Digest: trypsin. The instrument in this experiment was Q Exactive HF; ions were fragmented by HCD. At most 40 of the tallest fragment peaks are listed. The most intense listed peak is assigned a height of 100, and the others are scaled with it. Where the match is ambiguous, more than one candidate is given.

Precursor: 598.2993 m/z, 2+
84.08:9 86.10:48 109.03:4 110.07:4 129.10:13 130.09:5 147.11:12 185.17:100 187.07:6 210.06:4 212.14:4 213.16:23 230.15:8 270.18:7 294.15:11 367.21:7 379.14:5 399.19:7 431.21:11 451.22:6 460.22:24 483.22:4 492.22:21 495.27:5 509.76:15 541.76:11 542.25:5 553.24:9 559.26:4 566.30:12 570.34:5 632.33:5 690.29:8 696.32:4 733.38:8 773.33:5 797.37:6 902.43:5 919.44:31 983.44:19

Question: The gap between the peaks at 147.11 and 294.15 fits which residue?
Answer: Subtraction gives 147.04, which matches the residue mass of methionine (M) with oxidation (147.04).

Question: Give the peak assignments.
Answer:
147.11,y1+ +K
294.15,y2+ +M[+15.9949]
431.21,y3+ +H
559.26,y4+ +Q
696.32,y5+ +H
797.37,y6+ +T
399.19,y6++
983.44,y8+ +GE
492.22,y8++
541.76,y9++ +V
213.16,b2+ +LV
270.18,b3+ +G
129.10,y1-H2O+
130.09,y1-NH3+
230.15,y2-CH4SO+
495.27,y4-CH4SO+
632.33,y5-CH4SO+
733.38,y6-CH4SO+
919.44,y8-CH4SO+
460.22,y8-CH4SO++
483.22,y8-H2O++
509.76,y9-CH4SO++
185.17,a2+
566.30,parent-CH4SO++
187.07,int GE
84.08,immonium K-NH3
86.10,immonium L/I
110.07,immonium H

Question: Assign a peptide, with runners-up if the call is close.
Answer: LVGETHQHM[+15.9949]K (prob. 99%)

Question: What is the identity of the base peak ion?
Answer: Peak m/z 185.17 -> a2+: the first 2 residues (LV), charge 1+, minus CO.

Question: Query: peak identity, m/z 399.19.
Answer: The peak at m/z 399.19 belongs to y6++, i.e. the last 6 residues (THQHMK), charge 2+.

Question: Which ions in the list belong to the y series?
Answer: y1, y2, y3, y4, y5, y6, y8 and y9.